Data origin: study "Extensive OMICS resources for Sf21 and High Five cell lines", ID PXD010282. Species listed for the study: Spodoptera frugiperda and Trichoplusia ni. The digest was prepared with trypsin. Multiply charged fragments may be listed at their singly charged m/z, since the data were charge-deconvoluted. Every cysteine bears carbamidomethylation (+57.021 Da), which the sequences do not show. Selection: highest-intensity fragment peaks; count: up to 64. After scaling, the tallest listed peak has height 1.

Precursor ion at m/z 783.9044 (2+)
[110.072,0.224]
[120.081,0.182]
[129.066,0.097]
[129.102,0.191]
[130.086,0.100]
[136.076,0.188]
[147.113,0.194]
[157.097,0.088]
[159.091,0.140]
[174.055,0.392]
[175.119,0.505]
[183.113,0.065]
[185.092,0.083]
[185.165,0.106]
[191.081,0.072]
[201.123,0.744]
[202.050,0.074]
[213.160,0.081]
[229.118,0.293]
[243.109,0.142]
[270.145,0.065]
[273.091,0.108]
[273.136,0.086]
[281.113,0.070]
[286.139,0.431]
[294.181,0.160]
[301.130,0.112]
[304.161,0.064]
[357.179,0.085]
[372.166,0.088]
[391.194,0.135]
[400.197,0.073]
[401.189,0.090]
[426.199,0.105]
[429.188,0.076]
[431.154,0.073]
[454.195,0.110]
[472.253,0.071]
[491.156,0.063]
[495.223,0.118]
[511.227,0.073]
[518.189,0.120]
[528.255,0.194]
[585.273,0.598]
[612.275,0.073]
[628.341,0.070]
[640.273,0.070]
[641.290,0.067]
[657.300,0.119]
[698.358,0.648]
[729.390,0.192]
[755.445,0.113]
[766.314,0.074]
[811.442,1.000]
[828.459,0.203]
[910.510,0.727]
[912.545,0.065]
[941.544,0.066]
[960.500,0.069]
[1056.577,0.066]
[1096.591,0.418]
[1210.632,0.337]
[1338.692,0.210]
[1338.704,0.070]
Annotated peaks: 175.119 is y1 | 304.161 is y2 | 391.194 is y3 | 528.255 is y4 | 585.273 is y5 | 698.358 is y6 | 811.442 is y7 | 910.510 is y8 | 1096.591 is y9 | 1210.632 is y10 | 1338.692 is y12 | 229.118 is b2 | 286.139 is b3 | 357.179 is b4 | 657.300 is b6 | 511.227 is y4-NH3 | 454.195 is b5-NH3 | 640.273 is b6-NH3 | 201.123 is a2 | 129.066 is internal GA | 185.165 is internal VI-CO | 213.160 is internal VI | 243.109 is internal GAN | 273.136 is internal NW-CO | 301.130 is internal NW | 372.166 is internal ANW | 400.197 is internal NWV | 429.188 is internal GANW | 110.072 is immonium H | 159.091 is immonium W
Putative peptide: DIGANWVILGHSER (confidence 99%)
Formula: C69H107N21O21; Intensity explained: 68%; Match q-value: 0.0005